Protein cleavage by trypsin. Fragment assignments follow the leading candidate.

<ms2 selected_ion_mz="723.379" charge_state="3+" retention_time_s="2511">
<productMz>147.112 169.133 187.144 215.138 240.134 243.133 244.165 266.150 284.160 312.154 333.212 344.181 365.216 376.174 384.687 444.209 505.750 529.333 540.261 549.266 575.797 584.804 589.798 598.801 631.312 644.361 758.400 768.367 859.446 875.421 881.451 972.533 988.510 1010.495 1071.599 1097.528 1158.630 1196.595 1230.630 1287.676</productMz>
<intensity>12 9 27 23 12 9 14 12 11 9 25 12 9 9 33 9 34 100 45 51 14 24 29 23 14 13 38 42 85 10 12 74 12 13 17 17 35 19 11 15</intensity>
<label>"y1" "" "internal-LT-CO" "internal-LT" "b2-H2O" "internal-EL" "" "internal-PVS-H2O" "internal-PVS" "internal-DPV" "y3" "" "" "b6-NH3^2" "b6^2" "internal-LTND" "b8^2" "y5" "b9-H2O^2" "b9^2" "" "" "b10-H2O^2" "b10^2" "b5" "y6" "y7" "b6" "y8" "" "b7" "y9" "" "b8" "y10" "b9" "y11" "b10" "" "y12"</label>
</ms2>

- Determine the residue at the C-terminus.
  Lysine [K].

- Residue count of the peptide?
  Peptide length = 19 residues.

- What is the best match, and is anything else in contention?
  1) KELMEHLESVLTNDPVSVK, 99%